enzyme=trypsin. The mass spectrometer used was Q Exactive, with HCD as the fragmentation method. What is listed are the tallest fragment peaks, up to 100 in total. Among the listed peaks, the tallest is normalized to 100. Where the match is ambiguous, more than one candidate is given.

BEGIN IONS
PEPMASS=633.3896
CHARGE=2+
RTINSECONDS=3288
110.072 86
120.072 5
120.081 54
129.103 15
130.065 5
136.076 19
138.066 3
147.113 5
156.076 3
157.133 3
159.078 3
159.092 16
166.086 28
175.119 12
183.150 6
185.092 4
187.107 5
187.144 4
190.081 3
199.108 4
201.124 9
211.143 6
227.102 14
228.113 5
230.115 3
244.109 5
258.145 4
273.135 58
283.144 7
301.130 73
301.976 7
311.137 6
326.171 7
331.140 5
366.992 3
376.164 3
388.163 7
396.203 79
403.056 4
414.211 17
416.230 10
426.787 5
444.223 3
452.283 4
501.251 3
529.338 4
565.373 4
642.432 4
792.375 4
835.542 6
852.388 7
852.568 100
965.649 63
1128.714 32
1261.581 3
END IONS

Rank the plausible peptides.
HYLPLIQLLR (near certain, 99%)

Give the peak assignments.
175.12: y1
642.43: y5
852.57: y7
426.79: y7(2+)
965.65: y8
1128.71: y9
301.13: b2
414.21: b3
835.54: y7-17
396.20: b3-18
273.14: a2
183.15: int(LP-28)
211.14: int(LP)
565.37: int(PLIQL)
110.07: imm H
136.08: imm Y

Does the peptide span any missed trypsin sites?
Missed cleavages: none.

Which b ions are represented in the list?
b2 and b3.

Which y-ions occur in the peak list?
y1, y5, y7, y8 and y9.

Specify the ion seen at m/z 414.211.
m/z 414.211, ion b3, the first 3 residues (HYL), charge 1+.